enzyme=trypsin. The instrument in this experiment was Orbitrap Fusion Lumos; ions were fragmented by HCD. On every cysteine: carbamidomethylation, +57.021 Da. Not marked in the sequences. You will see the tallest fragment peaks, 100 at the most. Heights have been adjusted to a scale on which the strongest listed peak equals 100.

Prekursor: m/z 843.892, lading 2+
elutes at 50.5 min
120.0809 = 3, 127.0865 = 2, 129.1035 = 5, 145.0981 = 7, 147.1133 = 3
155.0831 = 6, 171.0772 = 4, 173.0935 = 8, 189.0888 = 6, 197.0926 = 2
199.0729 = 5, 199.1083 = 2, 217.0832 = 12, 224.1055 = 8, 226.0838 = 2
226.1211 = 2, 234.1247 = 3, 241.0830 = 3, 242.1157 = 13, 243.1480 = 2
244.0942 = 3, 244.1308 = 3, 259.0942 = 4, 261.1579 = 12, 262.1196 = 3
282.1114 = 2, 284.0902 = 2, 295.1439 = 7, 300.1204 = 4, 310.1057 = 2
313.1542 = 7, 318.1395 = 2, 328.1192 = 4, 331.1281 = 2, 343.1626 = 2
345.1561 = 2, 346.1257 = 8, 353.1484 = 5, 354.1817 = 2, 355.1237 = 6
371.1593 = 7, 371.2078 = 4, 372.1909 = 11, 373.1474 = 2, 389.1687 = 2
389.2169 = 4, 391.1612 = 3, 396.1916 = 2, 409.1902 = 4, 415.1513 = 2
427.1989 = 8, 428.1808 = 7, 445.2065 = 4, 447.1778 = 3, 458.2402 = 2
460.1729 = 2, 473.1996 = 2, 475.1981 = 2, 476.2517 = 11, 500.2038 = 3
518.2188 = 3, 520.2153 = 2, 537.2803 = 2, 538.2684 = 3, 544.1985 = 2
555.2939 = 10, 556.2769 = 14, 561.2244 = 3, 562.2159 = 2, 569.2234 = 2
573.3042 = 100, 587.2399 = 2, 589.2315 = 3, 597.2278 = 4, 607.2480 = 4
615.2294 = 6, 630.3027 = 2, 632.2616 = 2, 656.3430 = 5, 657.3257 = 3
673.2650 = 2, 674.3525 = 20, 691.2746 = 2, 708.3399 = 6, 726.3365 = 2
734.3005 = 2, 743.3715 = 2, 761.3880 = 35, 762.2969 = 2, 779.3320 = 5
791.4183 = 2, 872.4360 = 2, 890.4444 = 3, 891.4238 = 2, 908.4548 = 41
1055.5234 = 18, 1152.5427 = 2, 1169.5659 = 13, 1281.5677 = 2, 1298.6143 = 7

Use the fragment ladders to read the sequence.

Converting the precursor at m/z 843.892 (2+) to neutral mass gives 1685.769 Da.

y ladder as read from the C-terminus, with water plus a proton (19.018) as the base:
y1 147.1133: +128.0955 = K
y2 261.1579: +114.0446 = N
y3 389.2169: +128.0590 = Q
y4 476.2517: +87.0348 = S
y5 573.3042: +97.0525 = P
y6 674.3525: +101.0483 = T
y7 761.3880: +87.0355 = S
y8 908.4548: +147.0668 = F
y9 1055.5234: +147.0686 = F
y10 1169.5659: +114.0425 = N
y11 1298.6143: +129.0484 = E
Delta mass, final y ion to intact peptide (MH+): 388.16 = residues left unassigned

From the N-terminus, the b series, with one proton (1.007) as its origin:
b2 173.0935: +172.0862 = maybe A + T; order not shown
b4 389.1687: +216.0752 = maybe D + T, or E + S; order not shown
b5 518.2188: +129.0501 = E
b6 632.2616: +114.0428 = N
b7 779.3320: +147.0704 = F

These singly charged ions give only part of the sequence: <gap 172.0862><gap 216.0752>ENFFSTPSQNK.

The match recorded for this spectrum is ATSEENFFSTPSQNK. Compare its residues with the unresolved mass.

- AT: calculated 172.085, observed 172.0862
- SE: calculated 216.075, observed 216.0752
Total: 1685.753 Da calculated, 1685.769 Da from the precursor.

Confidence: very strong
Matched peaks:
imm. F: 120.08
y1-H2O: 129.10
a2: 145.10
y1: 147.11
b2-H2O: 155.08
int. TS-H2O: 171.08
b2: 173.09
int. TS: 189.09
int. SE-H2O: 199.07
int. TP: 199.11
int. SE: 217.08
int. EN-H2O: 226.08
int. NF-CO: 234.12
int. EE-H2O: 241.08
b3-H2O: 242.12
y2-H2O: 243.15
int. EN: 244.09
y2-NH3: 244.13
int. EE: 259.09
y2: 261.16
int. NF: 262.12
int. FF: 295.14
int. PSQ: 313.15
int. SEE-H2O: 328.12
int. SEE: 346.13
b4-H2O: 371.16
y3-H2O: 371.21
y3-NH3: 372.19
b4: 389.17
y3: 389.22
int. NFF: 409.19
int. PSQN: 427.20
int. TSEE: 447.18
y4-H2O: 458.24
int. SEEN: 460.17
y4: 476.25
b5-H2O: 500.20
b5: 518.22
y5-H2O: 555.29
y5-NH3: 556.28
y5: 573.30
b6-NH3: 615.23
b6: 632.26
y6-H2O: 656.34
y6-NH3: 657.33
y6: 674.35
y7-H2O: 743.37
y7: 761.39
b7-NH3: 762.30
b7: 779.33
y8-H2O: 890.44
y8-NH3: 891.42
y8: 908.45
y9: 1055.52
y10-NH3: 1152.54
y10: 1169.57
y11: 1298.61